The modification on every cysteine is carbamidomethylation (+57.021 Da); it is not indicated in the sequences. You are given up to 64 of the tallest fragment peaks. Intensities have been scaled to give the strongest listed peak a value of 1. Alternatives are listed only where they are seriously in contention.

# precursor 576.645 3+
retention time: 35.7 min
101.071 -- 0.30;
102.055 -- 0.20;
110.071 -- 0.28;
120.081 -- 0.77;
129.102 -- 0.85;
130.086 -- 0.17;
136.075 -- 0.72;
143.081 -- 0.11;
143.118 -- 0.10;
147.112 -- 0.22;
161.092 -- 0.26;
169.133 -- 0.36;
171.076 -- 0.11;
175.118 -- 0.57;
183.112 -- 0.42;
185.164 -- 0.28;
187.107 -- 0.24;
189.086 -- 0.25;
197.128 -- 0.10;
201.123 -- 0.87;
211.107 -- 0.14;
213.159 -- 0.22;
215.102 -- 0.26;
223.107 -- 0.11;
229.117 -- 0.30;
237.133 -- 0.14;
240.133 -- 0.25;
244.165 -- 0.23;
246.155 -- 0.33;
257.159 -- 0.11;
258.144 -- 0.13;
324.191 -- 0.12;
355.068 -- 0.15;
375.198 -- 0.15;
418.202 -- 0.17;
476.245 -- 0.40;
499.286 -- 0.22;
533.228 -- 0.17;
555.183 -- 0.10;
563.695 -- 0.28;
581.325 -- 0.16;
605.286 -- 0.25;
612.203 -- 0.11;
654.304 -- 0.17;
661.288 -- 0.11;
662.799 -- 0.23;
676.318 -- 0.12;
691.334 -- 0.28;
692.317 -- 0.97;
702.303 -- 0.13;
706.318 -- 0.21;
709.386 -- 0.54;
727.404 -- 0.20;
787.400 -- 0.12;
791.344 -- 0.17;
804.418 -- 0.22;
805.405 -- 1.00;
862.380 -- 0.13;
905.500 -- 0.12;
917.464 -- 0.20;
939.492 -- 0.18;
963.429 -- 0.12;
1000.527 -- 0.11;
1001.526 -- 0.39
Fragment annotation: 101.071 imm(Q) | 102.055 a(1) | 175.118 y(1) | 201.123 a(2) | 211.107 b(2)-H2O | 229.117 b(2) | 246.155 y(2) | 324.191 b(3)-H2O | 375.198 y(3) | 476.245 y(4) | 499.286 int(LEKQ) | 581.325 b(5)-H2O | 605.286 y(5) | 692.317 y(6) | 709.386 b(6)-H2O | 727.404 b(6) | 787.400 y(7)-H2O | 805.405 y(7) | 905.500 b(8)-H2O | 1001.526 y(9)
Top hit: EVLEKQPVLSQ[+0.9840]TEAR (confidence 0.99)
Molecular formula: C74H126N20O27
Calculated monoisotopic mass: 1726.9101 Da
Source protein: Proteasome subunit beta type-4 (PSMB4, P28070)
Location: 197-211
Taxon: Homo sapiens
Measured neutral mass: 1726.913 Da
Residues whose order the peaks leave open: E1-V2, L3-Q6, P7-V8

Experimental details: The sample comes from Homo sapiens. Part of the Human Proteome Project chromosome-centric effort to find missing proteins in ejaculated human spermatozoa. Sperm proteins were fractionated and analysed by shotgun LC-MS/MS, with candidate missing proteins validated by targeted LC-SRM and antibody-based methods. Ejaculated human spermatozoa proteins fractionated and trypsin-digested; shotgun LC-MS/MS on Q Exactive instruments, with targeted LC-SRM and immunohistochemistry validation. Conditions of this sample: material: ejaculated spermatozoa. Proteolytic enzyme: trypsin. MS2 fragmentation method: HCD.